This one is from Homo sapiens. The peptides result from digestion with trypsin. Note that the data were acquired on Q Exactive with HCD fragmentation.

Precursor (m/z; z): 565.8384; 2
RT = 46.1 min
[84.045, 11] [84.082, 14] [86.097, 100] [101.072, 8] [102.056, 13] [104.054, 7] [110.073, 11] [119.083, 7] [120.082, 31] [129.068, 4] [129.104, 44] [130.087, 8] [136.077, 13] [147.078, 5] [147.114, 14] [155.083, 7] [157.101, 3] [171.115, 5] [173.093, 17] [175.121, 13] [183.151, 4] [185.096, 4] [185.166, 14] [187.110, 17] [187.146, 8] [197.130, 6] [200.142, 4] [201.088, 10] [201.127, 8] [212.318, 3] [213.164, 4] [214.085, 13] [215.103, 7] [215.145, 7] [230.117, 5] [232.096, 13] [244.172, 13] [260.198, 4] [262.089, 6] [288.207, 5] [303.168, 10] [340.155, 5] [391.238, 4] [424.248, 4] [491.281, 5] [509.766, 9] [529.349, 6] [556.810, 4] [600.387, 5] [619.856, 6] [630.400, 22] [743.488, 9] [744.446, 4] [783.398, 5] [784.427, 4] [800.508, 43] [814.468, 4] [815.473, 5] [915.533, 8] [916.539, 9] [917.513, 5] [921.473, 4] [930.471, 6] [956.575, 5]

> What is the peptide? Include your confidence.
1) SSGVGLTAAVLR [very strong, 99%]

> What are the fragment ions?
| m/z | ion |
|---|---|
| 175.121 | y1 |
| 288.207 | y2 |
| 529.349 | y5 |
| 630.400 | y6 |
| 743.488 | y7 |
| 800.508 | y8 |
| 232.096 | b3 |
| 214.085 | b3-H2O |
| 147.078 | a2 |
| 86.097 | immonium L/I |

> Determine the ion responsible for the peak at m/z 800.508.
The signal at m/z 800.508 corresponds to y8, namely the last 8 residues (GLTAAVLR), charge 1+.

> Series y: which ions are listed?
y1, y2, y5, y6, y7 and y8.

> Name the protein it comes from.
DNA replication licensing factor MCM7 (MCM7, P33993), residues 409 to 420.